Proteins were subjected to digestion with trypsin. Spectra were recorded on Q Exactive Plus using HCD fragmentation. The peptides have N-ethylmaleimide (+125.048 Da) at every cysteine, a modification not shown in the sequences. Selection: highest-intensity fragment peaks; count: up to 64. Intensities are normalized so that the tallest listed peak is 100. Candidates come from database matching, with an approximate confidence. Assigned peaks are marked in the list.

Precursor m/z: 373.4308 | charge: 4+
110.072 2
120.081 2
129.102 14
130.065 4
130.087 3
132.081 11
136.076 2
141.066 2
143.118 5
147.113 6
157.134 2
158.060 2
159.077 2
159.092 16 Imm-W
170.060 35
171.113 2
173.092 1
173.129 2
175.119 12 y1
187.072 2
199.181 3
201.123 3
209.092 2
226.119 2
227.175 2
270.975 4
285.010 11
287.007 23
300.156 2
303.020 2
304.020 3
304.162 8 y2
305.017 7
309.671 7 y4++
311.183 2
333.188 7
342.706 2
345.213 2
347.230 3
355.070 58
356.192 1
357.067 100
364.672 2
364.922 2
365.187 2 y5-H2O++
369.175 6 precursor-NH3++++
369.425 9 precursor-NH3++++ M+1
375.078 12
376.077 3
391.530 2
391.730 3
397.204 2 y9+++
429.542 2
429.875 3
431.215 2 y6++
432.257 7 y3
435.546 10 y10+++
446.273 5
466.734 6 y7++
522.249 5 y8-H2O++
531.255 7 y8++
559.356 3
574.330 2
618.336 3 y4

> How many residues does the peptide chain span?
Its length is 11 residues.

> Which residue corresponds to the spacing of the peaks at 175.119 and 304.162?
The gap equals 129.043 and corresponds to glutamate (E), which has a residue mass of 129.043.

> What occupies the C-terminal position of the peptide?
Arginine (R).

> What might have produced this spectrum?
WDKEANEWKER, 99%

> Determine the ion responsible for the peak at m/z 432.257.
It is y3 at m/z 432.257: the last 3 residues (KER), charge 1+.

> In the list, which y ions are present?
y1, y2, y3, y4, y6, y7, y8, y9 and y10.

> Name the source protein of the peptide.
E3 SUMO-protein ligase RanBP2 (Nup358, A0A0B4K7J2), residues 1638 to 1648.